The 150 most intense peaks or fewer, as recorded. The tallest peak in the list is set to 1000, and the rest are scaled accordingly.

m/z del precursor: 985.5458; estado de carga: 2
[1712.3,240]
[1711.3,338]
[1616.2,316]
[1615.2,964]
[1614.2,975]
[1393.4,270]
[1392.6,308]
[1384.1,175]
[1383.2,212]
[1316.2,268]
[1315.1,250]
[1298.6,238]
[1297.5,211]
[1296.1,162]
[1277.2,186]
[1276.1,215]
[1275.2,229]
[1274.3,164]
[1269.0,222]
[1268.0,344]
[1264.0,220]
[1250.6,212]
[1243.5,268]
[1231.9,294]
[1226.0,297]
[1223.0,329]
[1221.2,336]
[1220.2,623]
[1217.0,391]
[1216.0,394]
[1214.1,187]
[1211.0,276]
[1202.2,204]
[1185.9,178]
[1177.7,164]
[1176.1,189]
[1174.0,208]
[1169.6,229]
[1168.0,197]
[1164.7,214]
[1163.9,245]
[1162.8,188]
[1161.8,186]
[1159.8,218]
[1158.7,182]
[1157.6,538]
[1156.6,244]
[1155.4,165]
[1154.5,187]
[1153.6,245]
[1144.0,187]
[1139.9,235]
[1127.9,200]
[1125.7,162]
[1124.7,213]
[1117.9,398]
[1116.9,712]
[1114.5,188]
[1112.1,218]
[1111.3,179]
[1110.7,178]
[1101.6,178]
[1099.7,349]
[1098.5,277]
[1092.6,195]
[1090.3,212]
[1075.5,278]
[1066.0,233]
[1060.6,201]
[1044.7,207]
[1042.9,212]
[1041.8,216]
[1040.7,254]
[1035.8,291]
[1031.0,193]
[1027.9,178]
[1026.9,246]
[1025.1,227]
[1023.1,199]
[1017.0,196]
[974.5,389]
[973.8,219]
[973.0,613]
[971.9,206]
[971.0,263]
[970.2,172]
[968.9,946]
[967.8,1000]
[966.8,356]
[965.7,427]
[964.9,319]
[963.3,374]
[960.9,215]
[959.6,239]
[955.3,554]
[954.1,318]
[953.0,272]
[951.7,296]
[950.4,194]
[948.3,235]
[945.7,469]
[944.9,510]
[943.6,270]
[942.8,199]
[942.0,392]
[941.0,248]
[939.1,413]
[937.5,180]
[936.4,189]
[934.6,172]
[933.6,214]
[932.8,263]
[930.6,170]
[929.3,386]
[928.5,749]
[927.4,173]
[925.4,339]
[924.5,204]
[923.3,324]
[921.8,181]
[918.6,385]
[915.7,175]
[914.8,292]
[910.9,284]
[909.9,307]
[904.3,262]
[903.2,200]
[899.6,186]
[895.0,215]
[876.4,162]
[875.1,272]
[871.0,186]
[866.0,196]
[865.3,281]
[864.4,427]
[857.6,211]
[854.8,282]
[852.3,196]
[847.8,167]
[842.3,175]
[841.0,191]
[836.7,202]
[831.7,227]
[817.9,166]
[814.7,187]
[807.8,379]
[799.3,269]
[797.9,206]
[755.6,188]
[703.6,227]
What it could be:
- DKLPSDVVTAIQSAVADLK (0.99)
Modified residues: none; Neutral mass: 1969.077 Da; Residues the ladder does not order: P4-D6, T9-A10, S13-D17, L18-K19
Peak assignments:
y(7): 703.6
y(8): 831.7
y(9): 944.9
y(11): 1116.9
y(12): 1216.0
y(13): 1315.1
y(16): 1614.2
y(16)++: 807.8
y(17)++: 864.4
y(18)++: 928.5
b(7): 755.6
b(8): 854.8
b(10): 1026.9
b(11): 1139.9
b(12): 1268.0
b(17): 1711.3
b(8)-H2O: 836.7
b(10) iso1: 1027.9
y(11) iso1: 1117.9
b(12) iso1: 1269.0
y(16) iso1: 1615.2
b(17) iso1: 1712.3

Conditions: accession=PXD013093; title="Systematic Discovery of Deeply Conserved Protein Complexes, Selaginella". Material from Selaginella moellendorffii was analysed. Conditions of this sample: run type: fraction series; material: green tissue; extract: native protein extract, size exclusion chromatography; fraction: SEC fraction 20. The protease used was trypsin. Acquisition instrument: Orbitrap Fusion Lumos. Fragment tolerance: 0.5 m/z.